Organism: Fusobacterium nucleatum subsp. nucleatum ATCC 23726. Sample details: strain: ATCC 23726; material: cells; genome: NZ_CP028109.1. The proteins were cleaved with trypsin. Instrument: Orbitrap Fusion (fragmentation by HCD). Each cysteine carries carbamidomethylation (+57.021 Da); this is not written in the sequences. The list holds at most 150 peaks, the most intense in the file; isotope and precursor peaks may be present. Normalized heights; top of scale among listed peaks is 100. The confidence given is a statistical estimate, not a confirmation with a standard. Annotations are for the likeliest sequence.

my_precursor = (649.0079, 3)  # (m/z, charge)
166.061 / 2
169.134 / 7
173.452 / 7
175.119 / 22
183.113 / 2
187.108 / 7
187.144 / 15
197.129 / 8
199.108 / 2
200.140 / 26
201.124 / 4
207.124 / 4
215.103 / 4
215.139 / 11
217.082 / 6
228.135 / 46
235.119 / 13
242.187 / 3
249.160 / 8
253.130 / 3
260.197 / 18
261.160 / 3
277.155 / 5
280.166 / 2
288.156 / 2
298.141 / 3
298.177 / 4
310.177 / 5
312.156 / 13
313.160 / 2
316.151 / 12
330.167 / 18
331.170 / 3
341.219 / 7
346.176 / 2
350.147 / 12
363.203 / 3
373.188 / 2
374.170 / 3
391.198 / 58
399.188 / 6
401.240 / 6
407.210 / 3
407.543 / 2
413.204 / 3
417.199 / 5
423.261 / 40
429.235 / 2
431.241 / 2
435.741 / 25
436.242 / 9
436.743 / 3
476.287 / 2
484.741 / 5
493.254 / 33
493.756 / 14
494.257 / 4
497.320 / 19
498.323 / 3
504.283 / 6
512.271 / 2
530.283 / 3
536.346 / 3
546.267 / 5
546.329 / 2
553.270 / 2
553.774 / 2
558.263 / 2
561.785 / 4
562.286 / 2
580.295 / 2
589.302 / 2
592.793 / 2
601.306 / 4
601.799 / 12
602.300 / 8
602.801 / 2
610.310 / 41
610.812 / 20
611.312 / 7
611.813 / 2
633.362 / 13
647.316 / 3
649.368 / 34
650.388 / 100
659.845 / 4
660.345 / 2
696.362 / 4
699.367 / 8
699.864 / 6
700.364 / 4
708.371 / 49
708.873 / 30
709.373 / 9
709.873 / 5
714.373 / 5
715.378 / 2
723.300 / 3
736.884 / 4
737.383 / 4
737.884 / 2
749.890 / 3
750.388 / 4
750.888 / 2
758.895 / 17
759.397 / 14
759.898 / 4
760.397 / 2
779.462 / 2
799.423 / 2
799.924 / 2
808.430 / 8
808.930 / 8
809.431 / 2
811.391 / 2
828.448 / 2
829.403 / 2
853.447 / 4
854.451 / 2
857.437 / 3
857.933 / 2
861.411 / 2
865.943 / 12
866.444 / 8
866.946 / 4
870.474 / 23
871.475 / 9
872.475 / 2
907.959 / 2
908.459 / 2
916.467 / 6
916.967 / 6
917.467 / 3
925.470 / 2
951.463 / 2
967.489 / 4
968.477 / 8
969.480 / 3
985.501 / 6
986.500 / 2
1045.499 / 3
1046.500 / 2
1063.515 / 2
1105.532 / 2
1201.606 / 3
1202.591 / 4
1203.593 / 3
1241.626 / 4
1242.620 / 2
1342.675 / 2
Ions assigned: 175.119 [y1], 497.320 [y4], 870.474 [y7], 435.741 [y7++], 985.501 [y8], 493.254 [y8++], 561.785 [y9++], 610.310 [y10++], 659.845 [y11++], 708.371 [y12++], 758.895 [y13++], 808.430 [y14++], 865.943 [y15++], 916.467 [y16++], 611.312 [y16+++], 215.139 [b2], 330.167 [b3], 429.235 [b4], 530.283 [b5], 853.447 [y7-NH3], 968.477 [y8-NH3], 484.741 [y8-NH3++], 1105.532 [y9-NH3], 553.270 [y9-NH3++], 1202.591 [y10-NH3], 601.799 [y10-NH3++], 749.890 [y13-H2O++], 750.388 [y13-NH3++], 799.423 [y14-H2O++], 857.437 [y15-NH3++], 907.959 [y16-NH3++], 197.129 [b2-H2O], 312.156 [b3-H2O], 512.271 [b5-H2O], 187.144 [a2], 401.240 [a4], 183.113 [VT-H2O internal], 187.108 [DV-CO internal], 199.108 [TP internal], 201.124 [VT internal], 207.124 [PH-CO internal], 215.103 [DV internal], 217.082 [TD internal], 235.119 [PH internal], 280.166 [VTP-H2O internal], 298.141 [TDV-H2O internal], 298.177 [VTP internal], 316.151 [TDV internal], 350.147 [PHN[Deamidated] internal], 413.204 [DVTP internal], 417.199 [TDVT internal], 431.241 [PVPH internal], 546.267 [PVPHN[Deamidated] internal], 723.300 [PHN[Deamidated]GCR internal], 313.160 [b3-H2O iso1], 331.170 [b3 iso1], 436.242 [y7++ iso1], 436.743 [y7++ iso2], 493.756 [y8++ iso1], 494.257 [y8++ iso2], 498.323 [y4 iso1], 553.774 [y9-NH3++ iso1], 562.286 [y9++ iso1], 602.300 [y10-NH3++ iso1], 602.801 [y10-NH3++ iso2], 610.812 [y10++ iso1], 660.345 [y11++ iso1], 708.873 [y12++ iso1], 709.373 [y12++ iso2], 709.873 [y12++ iso3], 750.888 [y13-NH3++ iso1], 759.397 [y13++ iso1], 759.898 [y13++ iso2], 760.397 [y13++ iso3], 799.924 [y14-H2O++ iso1], 808.930 [y14++ iso1], 809.431 [y14++ iso2], 854.451 [y7-NH3 iso1], 857.933 [y15-NH3++ iso1], 866.444 [y15++ iso1], 866.946 [y15++ iso2], 871.475 [y7 iso1], 872.475 [y7 iso2], 908.459 [y16-NH3++ iso1], 916.967 [y16++ iso1], 917.467 [y16++ iso2], 969.480 [y8-NH3 iso1], 986.500 [y8 iso1], 1203.593 [y10-NH3 iso1]
Shortlist:
* ITDVTPVPHN[Deamidated]GCRPPKR (prob. 0.99)
Mass error: +1.0 ppm
Bonds covered: 12 of 16
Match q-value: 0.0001
Neutral mass: 1944.002 Da